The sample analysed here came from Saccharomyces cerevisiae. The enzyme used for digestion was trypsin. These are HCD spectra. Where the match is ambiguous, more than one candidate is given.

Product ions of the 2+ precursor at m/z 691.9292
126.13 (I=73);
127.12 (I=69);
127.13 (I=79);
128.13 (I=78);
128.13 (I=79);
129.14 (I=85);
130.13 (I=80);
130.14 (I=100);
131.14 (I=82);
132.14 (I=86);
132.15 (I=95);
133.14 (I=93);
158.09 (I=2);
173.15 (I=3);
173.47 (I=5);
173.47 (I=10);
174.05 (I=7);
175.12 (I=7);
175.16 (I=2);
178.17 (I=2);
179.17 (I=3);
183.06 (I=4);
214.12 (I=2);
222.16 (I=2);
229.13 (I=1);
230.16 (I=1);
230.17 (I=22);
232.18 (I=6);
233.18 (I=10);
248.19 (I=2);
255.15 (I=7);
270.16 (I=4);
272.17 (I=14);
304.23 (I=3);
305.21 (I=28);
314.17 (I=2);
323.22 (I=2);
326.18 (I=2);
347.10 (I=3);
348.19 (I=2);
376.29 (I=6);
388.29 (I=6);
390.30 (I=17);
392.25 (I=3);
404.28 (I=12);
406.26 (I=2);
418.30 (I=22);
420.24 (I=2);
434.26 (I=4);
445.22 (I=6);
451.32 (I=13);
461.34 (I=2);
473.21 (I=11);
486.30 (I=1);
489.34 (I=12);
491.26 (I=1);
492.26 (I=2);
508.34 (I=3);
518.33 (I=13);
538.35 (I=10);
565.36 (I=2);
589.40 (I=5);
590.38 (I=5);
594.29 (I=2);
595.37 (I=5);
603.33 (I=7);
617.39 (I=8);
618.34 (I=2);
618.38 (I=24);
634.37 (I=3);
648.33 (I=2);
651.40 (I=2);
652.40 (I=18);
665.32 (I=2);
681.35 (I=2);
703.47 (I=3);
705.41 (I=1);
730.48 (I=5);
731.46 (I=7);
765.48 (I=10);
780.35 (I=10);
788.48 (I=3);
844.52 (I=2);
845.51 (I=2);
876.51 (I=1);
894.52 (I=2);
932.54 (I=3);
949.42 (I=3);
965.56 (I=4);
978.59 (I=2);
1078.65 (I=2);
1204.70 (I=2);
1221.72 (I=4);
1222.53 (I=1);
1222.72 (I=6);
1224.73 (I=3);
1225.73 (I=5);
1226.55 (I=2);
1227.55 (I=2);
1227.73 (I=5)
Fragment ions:
451.32 → y1
538.35 → y2
595.37 → y3
652.40 → y4
765.48 → y5
894.52 → y6
965.56 → y7
418.30 → b1
489.34 → b2
618.38 → b3
731.46 → b4
788.48 → b5
845.51 → b6
932.54 → b7
876.51 → y6-18
390.30 → a1
461.34 → a2
590.38 → a3
703.47 → a4
305.21 → tag ion
Top candidate: (+304.21)-LAEIGGSK(+304.21) (prob. 0.90)
Molecular formula: C47[13C]14H107N15[15N]2O18; Error: +3.5 ppm; Neutral mass: 1381.844 Da